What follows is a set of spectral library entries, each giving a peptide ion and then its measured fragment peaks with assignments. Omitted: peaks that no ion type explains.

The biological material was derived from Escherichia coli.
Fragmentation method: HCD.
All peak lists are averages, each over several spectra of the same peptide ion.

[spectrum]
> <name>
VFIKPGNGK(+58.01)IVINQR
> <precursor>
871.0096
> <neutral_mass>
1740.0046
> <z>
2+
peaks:
1253.697  1000 y11
247.144  575 b2
242.186  252 internal IK
691.400  220 y12^2+
627.352  208 y11^2+
1099.623  147 y9
219.149  137 a2
360.228  112 b3
1156.644  61 y10
1381.796  58 y12
175.119  50 y1
1236.676  49 y11-NH3
120.081  43 Imm-F
243.109  41 internal NQ
629.374  33 y5
530.306  31 y4
417.221  30 y3
Assignment confidence: 99%

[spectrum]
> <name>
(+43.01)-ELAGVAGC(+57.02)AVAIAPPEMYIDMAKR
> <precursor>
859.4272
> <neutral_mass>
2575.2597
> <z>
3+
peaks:
1350.652  1000 y11
414.199  824 b4
286.139  808 b2
675.830  761 y11^2+
173.056  716 b1
357.177  529 b3
1421.689  378 y12
513.267  255 b5
242.150  221 internal LAG
505.291  188 y4
1253.600  181 y10
289.096  165 internal AGC(+57.02)
1605.810  147 y14
360.133  146 internal AGC(+57.02)A
102.055  125 Imm-E
1534.776  123 y13
145.061  120 a1
175.119  112 y1
Assignment confidence: 99%